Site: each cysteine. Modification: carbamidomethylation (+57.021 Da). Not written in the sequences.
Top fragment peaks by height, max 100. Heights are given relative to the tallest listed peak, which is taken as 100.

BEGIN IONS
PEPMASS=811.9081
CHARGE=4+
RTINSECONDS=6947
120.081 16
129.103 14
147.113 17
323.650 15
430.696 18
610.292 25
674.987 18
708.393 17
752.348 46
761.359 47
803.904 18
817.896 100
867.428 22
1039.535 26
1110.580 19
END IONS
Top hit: HLEEHVDVLM(+15.99)TSNIVQCLAAM(+15.99)LDTVVFK
Estimated probability: 90%
Mods: oxidation on M10 and oxidation on M21
Calculated monoisotopic mass: 3243.5978 Da
Matched intensity: 91%
Cleavages seen: 10 of 27
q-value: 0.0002
From protein: 26S proteasome non-ATPase regulatory subunit 14 (PSMD14, O00487)
Position in protein: 283-310
Taxon: Homo sapiens
Precursor neutral mass: 3243.603 Da
Fragment annotation: 120.08 F immonium; 129.10 y1-H2O; 147.11 y1; 323.65 b5++; 430.70 b7++; 610.29 b10++; 708.39 y6; 752.35 b13-H2O++; 761.36 b13++; 817.90 b14++; 867.43 b15++; 1039.54 y9; 1110.58 y10

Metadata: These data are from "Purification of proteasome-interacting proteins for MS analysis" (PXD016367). Biological source: Homo sapiens. The sample: strain: HCT116; material: cells; genotype: PSMD6-EGFP-3xFLAG knock-in (homozygous); treatment: formaldehyde cross-linking 0.2%; extract: anti-FLAG pull-down, FLAG peptide elution. The peptides result from digestion with trypsin. Instrument: Q Exactive; fragmentation: HCD.